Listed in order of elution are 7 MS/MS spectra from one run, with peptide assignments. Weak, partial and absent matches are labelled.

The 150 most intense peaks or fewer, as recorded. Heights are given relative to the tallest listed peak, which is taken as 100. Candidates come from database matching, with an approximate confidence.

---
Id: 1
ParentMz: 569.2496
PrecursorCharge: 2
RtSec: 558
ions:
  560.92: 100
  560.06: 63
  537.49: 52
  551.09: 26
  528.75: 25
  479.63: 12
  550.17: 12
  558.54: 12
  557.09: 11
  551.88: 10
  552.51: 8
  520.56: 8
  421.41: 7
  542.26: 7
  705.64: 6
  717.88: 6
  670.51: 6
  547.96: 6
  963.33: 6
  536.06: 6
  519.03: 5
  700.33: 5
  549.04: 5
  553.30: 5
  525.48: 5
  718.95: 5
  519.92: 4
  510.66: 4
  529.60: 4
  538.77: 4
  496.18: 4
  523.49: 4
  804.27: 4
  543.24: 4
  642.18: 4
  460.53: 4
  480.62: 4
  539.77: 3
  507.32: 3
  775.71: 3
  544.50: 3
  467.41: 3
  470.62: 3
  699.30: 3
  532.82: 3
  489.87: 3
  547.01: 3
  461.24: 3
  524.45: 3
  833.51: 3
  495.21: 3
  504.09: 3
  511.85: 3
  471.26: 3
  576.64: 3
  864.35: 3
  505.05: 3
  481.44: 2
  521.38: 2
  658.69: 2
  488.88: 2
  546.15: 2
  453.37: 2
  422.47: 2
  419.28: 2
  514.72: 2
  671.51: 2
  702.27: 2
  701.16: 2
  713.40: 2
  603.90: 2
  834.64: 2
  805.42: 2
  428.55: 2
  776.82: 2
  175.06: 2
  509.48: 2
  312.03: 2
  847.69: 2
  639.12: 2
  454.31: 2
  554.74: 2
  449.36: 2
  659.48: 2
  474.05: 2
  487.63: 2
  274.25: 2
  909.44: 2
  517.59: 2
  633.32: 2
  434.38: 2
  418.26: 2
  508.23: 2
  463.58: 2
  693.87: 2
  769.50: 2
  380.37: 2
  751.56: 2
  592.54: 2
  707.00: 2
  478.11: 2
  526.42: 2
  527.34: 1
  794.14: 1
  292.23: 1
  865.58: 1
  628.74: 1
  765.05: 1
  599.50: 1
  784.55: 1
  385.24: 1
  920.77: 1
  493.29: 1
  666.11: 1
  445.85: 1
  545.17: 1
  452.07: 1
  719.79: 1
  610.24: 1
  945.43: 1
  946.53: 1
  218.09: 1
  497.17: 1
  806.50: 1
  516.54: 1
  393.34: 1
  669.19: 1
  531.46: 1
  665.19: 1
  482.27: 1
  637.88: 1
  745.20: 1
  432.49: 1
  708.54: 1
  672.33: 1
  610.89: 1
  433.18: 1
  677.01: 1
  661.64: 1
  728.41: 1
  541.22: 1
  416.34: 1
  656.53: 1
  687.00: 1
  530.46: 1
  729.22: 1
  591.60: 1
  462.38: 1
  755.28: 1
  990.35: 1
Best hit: C[Carbamidomethyl]GSQM[Oxidation]HFVR
Confidence: very likely, 85%
Formula: C46H72N16O14S2 | Precursor error: -0.8 ppm | Protein: Glucose-6-phosphate 1-dehydrogenase (G6PD, P11413) | Protein positions: 446-454 | Species: Homo sapiens | Neutral mass: 1136.485 Da
Interpreted peaks: 560.06 is precursor-H2O^2, 558.54 is y4, 421.41 is y3, 705.64 is y5, 700.33 is b6-NH3, 699.30 is b6-H2O, 833.51 is y6, 864.35 is b7, 422.47 is y3 M+1, 701.16 is b6-NH3 M+1

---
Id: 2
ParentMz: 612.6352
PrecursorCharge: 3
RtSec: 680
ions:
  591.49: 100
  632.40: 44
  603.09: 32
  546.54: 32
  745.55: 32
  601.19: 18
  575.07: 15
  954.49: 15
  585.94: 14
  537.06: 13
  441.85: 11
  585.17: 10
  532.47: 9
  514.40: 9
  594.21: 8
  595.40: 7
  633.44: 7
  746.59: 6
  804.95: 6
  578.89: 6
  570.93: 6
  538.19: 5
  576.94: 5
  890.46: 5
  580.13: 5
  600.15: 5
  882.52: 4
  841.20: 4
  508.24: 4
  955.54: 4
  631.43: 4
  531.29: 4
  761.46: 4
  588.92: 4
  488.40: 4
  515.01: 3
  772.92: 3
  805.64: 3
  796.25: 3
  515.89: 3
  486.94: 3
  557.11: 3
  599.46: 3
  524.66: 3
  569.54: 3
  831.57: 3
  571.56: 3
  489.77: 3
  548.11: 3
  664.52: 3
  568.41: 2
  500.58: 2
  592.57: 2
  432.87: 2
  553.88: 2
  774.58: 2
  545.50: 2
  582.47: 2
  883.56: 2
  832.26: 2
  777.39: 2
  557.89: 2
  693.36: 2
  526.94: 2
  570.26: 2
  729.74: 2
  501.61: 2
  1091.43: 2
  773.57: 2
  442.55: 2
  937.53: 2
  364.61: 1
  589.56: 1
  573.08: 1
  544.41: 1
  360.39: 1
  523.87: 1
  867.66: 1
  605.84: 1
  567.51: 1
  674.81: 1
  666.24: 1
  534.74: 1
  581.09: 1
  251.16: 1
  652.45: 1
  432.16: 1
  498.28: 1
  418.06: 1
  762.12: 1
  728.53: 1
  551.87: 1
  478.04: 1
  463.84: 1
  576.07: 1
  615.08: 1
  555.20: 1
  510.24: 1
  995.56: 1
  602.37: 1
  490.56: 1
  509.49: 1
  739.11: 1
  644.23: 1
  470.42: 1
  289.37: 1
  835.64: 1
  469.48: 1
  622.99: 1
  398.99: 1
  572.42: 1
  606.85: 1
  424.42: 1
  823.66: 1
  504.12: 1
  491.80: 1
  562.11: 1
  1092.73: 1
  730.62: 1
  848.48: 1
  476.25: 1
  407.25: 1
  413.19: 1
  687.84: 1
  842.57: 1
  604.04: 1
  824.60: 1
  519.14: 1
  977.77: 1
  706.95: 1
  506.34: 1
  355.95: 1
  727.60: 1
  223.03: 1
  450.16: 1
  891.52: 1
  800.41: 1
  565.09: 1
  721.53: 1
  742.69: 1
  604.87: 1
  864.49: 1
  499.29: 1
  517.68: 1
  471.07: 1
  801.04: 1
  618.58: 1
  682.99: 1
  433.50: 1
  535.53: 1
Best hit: LNSH[Carbamidomethyl]M[Oxidation]NALHLGSQANR
Confidence: likely, 70%
Neutral mass: 1834.884 Da
Interpreted peaks: 632.40 is y6, 603.09 is b10^2, 546.54 is b9^2, 745.55 is y7, 575.07 is y15^3 or y5, 954.49 is b8, 537.06 is y14^3 or b9-H2O^2, 441.85 is y8^2, 594.21 is b10-H2O^2 or b10-NH3^2, 633.44 is y6 M+1, 746.59 is y7 M+1, 804.95 is y14^2, 882.52 is y8, 955.54 is b8 M+1, 631.43 is b11^2, 761.46 is y13^2, 488.40 is y4, 831.57 is b15^2, 664.52 is y12^2, 774.58 is b14^2, 883.56 is y8 M+1

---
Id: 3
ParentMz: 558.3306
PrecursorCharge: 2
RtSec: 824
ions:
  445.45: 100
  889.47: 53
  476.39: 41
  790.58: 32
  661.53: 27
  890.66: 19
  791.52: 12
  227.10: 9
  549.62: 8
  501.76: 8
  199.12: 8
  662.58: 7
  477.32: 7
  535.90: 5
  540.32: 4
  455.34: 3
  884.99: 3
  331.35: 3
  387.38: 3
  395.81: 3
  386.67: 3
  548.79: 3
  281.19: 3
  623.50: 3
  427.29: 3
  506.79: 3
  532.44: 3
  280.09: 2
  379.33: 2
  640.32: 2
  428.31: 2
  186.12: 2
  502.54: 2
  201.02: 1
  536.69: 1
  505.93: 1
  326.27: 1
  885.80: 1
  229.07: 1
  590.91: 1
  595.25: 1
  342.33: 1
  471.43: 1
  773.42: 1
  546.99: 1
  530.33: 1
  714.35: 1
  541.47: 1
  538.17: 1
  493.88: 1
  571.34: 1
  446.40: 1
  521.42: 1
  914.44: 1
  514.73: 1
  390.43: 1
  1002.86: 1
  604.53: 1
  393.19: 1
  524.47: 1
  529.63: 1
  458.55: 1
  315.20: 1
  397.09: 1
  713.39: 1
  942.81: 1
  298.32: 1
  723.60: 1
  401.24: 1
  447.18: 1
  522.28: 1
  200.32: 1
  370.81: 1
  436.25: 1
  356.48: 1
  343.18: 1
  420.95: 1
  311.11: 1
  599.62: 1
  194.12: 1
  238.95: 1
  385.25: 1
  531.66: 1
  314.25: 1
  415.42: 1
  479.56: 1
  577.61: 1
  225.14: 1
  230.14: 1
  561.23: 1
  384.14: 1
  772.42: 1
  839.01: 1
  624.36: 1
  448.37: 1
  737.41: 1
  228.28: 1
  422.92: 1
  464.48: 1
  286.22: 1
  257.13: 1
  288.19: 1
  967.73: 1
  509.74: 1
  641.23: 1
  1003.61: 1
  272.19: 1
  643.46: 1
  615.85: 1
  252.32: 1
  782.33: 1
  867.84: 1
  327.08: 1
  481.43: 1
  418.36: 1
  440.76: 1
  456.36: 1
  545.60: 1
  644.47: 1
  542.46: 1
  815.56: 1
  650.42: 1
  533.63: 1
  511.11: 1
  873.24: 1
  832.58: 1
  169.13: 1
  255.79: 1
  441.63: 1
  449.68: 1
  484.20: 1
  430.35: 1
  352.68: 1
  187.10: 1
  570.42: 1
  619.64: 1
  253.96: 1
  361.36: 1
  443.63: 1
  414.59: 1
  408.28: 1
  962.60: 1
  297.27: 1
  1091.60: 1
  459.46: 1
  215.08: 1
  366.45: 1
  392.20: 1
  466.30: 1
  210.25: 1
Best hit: IIVEK[Carbamidomethyl]PFGR
Confidence: likely, 75%
Neutral mass: 1114.647 Da
Interpreted peaks: 445.45 is y7^2, 889.47 is y7, 476.39 is y4, 790.58 is y6, 661.53 is y5, 890.66 is y7 M+1, 791.52 is y6 M+1, 227.10 is b2, 549.62 is precursor-H2O^2, 199.12 is a2, 662.58 is y5 M+1, 477.32 is y4 M+1, 455.34 is b4, 331.35 is y5^2, 395.81 is y6^2, 623.50 is b5-NH3, 379.33 is y3, 624.36 is b5-NH3 M+1, 456.36 is b4 M+1

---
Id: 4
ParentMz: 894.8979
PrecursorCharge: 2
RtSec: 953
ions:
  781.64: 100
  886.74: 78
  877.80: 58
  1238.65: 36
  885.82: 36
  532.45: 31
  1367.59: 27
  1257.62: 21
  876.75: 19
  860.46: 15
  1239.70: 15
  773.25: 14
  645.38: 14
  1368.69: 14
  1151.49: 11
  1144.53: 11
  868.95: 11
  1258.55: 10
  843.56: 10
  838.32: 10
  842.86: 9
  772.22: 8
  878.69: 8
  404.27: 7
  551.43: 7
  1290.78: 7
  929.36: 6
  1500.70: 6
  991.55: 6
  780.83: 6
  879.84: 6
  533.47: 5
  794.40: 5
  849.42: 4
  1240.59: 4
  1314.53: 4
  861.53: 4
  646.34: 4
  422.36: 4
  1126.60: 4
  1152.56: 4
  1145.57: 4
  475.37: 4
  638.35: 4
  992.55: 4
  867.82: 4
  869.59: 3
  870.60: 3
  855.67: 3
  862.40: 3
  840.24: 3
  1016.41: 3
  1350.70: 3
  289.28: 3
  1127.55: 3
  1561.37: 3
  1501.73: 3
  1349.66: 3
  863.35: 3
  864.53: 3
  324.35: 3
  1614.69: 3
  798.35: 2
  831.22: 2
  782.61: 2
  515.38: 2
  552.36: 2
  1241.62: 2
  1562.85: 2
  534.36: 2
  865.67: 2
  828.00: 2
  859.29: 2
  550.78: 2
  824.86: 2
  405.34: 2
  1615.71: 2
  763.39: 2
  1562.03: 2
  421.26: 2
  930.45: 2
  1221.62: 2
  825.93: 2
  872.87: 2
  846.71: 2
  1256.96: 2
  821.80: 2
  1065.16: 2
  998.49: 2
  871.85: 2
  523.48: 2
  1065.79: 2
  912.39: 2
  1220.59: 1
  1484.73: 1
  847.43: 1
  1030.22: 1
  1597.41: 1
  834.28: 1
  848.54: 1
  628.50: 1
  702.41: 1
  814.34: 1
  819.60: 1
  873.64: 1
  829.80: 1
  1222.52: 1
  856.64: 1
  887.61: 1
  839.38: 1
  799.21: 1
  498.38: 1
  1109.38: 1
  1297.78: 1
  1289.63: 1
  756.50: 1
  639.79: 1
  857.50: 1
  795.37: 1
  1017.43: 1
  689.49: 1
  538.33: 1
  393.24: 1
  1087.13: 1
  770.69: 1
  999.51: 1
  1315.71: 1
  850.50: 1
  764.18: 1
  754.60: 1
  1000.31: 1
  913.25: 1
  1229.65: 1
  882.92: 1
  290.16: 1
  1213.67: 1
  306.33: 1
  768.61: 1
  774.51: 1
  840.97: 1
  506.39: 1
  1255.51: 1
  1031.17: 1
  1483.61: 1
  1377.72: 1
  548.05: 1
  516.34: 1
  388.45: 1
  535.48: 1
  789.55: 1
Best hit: NIH[Carbamidomethyl]ESC[Carbamidomethyl]MSQIGWNR
Confidence: very likely, 90%
Formula: C73H113N25O24S2 | Precursor error: -1.1 ppm | Protein: Glucose-6-phosphate 1-dehydrogenase (G6PD, P11413) | Protein positions: 153-166 | Species: Homo sapiens | Neutral mass: 1787.781 Da
Interpreted peaks: 781.64 is y12^2, 1238.65 is y10, 885.82 is precursor-H2O^2, 532.45 is y4, 1367.59 is y11, 1257.62 is b10, 860.46 is y7, 1239.70 is y10 M+1, 645.38 is y5, 1368.69 is y11 M+1, 1151.49 is y9, 1144.53 is b9, 1258.55 is b10 M+1, 843.56 is y7-NH3, 838.32 is y13^2, 404.27 is b3-H2O, 551.43 is b4, 929.36 is b7, 1500.70 is b12, 991.55 is y8, 533.47 is y4 M+1, 1314.53 is b11, 861.53 is y7 M+1, 646.34 is y5 M+1, 422.36 is b3, 1126.60 is b9-H2O, 1152.56 is y9 M+1, 1145.57 is b9 M+1, 475.37 is y3, 638.35 is b5, 992.55 is y8 M+1, 1016.41 is b8, 1350.70 is y11-NH3, 289.28 is y2, 1501.73 is b12 M+1, 1349.66 is y11-H2O, 1614.69 is b13, 798.35 is b6, 515.38 is y4-NH3, 552.36 is b4 M+1, 405.34 is b3-H2O M+1, 1615.71 is b13 M+1, 930.45 is b7 M+1, 799.21 is b6 M+1, 1017.43 is b8 M+1, 1315.71 is b11 M+1, 516.34 is y4-NH3 M+1

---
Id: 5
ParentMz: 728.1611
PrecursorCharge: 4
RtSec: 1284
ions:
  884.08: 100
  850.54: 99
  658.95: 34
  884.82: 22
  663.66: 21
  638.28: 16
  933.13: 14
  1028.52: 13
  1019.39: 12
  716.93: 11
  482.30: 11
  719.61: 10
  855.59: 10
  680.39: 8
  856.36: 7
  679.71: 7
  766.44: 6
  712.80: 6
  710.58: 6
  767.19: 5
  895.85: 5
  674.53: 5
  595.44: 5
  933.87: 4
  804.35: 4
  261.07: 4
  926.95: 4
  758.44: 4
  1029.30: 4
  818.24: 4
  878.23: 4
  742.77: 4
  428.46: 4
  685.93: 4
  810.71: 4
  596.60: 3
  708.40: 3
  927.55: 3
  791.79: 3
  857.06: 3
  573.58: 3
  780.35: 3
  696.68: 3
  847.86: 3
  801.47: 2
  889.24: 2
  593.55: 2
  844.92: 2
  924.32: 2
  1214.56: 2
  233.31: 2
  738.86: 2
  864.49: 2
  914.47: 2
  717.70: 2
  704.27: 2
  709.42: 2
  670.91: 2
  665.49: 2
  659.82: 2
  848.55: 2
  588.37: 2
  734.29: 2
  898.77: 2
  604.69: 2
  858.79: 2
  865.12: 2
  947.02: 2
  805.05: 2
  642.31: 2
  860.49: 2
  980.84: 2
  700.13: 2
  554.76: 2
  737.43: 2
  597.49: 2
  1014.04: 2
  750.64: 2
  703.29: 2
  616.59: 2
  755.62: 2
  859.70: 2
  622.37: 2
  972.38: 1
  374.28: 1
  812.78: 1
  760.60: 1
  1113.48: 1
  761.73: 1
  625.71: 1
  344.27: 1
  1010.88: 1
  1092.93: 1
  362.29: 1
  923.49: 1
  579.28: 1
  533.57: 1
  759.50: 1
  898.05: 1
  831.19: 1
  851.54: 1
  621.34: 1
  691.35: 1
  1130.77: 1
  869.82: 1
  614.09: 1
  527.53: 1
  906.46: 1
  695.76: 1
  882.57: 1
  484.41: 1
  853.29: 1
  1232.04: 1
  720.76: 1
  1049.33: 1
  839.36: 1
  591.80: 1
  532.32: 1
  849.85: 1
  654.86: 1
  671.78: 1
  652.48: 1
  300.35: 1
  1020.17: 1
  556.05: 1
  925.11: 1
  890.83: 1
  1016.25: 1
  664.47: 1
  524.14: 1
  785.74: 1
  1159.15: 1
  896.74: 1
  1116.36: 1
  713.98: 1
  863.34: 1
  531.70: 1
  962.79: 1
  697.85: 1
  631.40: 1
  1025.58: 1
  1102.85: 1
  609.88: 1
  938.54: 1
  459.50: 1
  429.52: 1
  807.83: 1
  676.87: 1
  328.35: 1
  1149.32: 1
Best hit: IFTPLLHQIELEKPK[Carbamidomethyl]PIPYIYGSR
Confidence: toss-up, 40%
Alternatives: IFTPLLHQIELEK[Carbamidomethyl]PKPIPYIYGSR (long shot, 15%); IFTPLLHQIELE[Carbamidomethyl]KPKPIPYIYGSR (long shot, 5%); IFTPLLHQIE[Carbamidomethyl]LEKPKPIPYIYGSR (long shot, 5%)
Same sequence; the site is what is uncertain.
Neutral mass: 2908.615 Da
Interpreted peaks under the best match: 884.08 is y22^3, 850.54 is y21^3, 933.13 is y23^3, 1028.52 is b17^2, 1019.39 is b17-H2O^2, 482.30 is y4, 855.59 is y7, 595.44 is y5, 758.44 is y6, 924.32 is y15^2, 233.31 is a2, 759.50 is y6 M+1

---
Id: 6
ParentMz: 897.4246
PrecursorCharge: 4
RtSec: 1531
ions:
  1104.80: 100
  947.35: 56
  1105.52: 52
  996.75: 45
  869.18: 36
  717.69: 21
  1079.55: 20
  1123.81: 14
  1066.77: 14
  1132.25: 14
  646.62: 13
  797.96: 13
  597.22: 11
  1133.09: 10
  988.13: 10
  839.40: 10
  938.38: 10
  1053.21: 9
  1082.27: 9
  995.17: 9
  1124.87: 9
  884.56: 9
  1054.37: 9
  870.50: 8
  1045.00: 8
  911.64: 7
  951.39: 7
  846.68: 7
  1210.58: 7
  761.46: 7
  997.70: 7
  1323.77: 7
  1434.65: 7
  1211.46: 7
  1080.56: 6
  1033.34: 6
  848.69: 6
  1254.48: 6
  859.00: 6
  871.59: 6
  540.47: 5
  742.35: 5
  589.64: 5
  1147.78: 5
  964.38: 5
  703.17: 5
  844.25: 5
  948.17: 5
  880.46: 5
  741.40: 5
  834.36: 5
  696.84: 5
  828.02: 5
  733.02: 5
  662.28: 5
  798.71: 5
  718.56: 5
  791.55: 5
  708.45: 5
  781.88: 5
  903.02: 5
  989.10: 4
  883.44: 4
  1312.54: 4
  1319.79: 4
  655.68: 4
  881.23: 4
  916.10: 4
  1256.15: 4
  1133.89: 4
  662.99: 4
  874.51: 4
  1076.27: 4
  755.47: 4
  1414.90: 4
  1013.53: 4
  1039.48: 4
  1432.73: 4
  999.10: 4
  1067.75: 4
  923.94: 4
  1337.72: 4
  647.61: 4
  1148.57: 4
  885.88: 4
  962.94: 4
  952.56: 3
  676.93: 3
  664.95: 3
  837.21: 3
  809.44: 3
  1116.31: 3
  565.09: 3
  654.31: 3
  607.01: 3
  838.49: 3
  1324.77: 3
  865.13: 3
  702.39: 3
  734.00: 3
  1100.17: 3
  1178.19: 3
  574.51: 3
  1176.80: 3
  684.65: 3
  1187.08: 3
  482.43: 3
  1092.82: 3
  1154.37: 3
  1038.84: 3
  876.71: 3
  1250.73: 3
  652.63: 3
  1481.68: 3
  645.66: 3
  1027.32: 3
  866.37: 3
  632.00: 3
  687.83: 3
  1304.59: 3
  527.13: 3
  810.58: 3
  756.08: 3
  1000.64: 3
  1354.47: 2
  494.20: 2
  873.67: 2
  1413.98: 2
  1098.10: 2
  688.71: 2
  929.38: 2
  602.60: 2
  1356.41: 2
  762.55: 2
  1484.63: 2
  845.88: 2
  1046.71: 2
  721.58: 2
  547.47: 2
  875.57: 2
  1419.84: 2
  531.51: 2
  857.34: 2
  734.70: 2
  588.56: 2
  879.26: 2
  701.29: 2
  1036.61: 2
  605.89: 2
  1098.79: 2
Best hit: none found
Neutral mass: 3585.669 Da

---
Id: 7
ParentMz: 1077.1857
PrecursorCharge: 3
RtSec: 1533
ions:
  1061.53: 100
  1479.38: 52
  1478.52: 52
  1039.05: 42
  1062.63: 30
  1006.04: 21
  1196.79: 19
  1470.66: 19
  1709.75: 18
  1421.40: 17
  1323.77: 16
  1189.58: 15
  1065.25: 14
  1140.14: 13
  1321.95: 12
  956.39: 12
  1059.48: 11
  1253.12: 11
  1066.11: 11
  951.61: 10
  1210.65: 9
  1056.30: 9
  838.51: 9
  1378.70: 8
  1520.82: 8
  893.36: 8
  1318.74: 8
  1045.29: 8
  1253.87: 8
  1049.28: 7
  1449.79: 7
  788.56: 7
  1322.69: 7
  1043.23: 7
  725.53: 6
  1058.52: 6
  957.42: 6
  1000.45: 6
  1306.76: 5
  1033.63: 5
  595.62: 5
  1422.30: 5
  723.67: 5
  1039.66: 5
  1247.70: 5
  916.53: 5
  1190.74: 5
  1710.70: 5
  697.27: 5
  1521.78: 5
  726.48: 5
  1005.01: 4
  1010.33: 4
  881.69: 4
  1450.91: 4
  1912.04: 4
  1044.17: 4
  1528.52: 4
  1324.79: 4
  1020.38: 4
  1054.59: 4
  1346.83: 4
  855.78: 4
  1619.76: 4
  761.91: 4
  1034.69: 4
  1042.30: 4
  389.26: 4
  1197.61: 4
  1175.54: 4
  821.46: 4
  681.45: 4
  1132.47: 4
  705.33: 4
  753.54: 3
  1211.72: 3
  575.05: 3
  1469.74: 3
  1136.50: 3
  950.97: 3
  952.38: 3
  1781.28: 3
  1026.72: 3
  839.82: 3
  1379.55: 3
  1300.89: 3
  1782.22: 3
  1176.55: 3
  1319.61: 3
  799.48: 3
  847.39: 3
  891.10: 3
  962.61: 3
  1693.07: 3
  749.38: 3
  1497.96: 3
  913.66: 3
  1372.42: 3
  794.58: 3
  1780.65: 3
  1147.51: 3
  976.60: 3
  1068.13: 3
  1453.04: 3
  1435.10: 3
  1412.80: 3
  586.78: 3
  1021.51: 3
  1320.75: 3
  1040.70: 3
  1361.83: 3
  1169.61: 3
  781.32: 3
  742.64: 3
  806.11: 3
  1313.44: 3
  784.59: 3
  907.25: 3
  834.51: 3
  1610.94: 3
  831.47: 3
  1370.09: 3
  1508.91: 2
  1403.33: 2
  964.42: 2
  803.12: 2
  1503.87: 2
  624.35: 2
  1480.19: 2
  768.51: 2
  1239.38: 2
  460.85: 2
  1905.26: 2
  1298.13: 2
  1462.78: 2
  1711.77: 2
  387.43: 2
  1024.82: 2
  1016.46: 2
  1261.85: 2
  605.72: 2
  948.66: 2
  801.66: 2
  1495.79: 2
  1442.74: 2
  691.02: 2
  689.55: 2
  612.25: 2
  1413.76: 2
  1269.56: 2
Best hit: DVMQNHLLQMLC[Propionamide]LVAMEKPASTNSDDVR
Confidence: very likely, 90%
Formula: C134H225N39O45S4 | Precursor error: -1.5 ppm | Protein: Glucose-6-phosphate 1-dehydrogenase (G6PD, P11413) | Protein positions: 258-285 | Species: Homo sapiens | Neutral mass: 3228.535 Da
Interpreted peaks: 1061.53 is y10, 1478.52 is b26^2, 1039.05 is y27^3, 1062.63 is y10 M+1, 1006.04 is y26^3, 1196.79 is y21^2, 1421.40 is b25^2, 1323.77 is b11, 1189.58 is y11, 1140.14 is y20^2, 1321.95 is y23^2, 956.39 is b16^2 or y25-H2O^3, 1253.12 is y22^2, 951.61 is b8, 1210.65 is b10, 838.51 is b7, 1378.70 is y24^2, 1520.82 is y14, 1318.74 is y12, 1449.79 is y13, 1306.76 is b11-NH3, 1190.74 is y11 M+1, 1521.78 is y14 M+1, 1450.91 is y13 M+1, 1912.04 is b16, 1324.79 is b11 M+1, 1619.76 is y15, 389.26 is y3, 821.46 is b7-NH3, 705.33 is y6, 1211.72 is b10 M+1, 1319.61 is y12 M+1, 1610.94 is b13, 964.42 is y9

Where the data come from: Derived from Homo sapiens. Experimental condition: strain: HEK293T; material: Flag-immunopurified G6PD from cells; genotype: G6PD site-specific acetyl-lysine K432; extract: in-gel trypsin digest of G6PD band. Peptides were produced with trypsin as the protease. The mass spectrometer used was LTQ Orbitrap, with CID as the fragmentation method. Fragment masses are of low resolution, good to about 0.5 m/z.